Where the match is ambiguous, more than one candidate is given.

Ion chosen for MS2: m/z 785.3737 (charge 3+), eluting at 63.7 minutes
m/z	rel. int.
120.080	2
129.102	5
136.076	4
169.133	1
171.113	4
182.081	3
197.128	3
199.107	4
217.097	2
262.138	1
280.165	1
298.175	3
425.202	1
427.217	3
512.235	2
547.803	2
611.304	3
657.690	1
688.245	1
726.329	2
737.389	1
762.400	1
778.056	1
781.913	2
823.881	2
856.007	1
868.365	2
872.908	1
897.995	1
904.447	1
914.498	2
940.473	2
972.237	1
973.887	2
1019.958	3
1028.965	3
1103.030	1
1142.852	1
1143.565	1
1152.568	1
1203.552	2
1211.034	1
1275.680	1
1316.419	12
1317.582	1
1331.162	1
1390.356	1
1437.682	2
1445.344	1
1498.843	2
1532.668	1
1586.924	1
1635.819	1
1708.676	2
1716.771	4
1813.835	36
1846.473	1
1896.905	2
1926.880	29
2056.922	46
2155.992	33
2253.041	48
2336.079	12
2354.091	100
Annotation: 262.138 y2, 425.202 y3, 512.235 y4, 611.304 y5, 726.329 y6, 1716.771 y14, 1813.835 y15, 2056.922 y17, 1028.965 y17++, 2155.992 y18, 2253.041 y19, 199.107 b2, 298.175 b3, 427.217 b4, 129.102 y1-H2O, 1019.958 y17-H2O++, 280.165 b3-H2O, 171.113 a2, 2354.091 parent, 169.133 internal PV-CO, 197.128 internal PV, 120.080 imm(F), 136.076 imm(Y)
Plausible peptides:
1. TPVENPAQIREMFDDVSYDK: 99%
Formula: C102H156N26O36S | Calculated monoisotopic mass: 2353.0896 Da | Intensity explained: 74% | Backbone bonds with an ion: 11 of 19 | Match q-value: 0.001 | Source protein: Endoplasmic reticulum aminopeptidase 1 (ERAP1, Q9NZ08) | Residues: 421-440 | Precursor neutral mass: 2353.099 Da

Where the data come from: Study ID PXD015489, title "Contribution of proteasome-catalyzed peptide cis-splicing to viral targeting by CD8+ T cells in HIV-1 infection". Source species: Homo sapiens. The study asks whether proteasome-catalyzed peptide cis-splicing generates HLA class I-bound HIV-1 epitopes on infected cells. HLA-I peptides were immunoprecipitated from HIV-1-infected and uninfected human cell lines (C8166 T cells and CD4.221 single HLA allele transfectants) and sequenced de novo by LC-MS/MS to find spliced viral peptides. Recorded for this sample: strain: C8166; material: T cell line cells; treatment: uninfected; extract: HLA class I-bound peptides (W6/32 immunoprecipitation). The peptides were not produced by a protease digestion step. Instrument of acquisition: Orbitrap Fusion Lumos.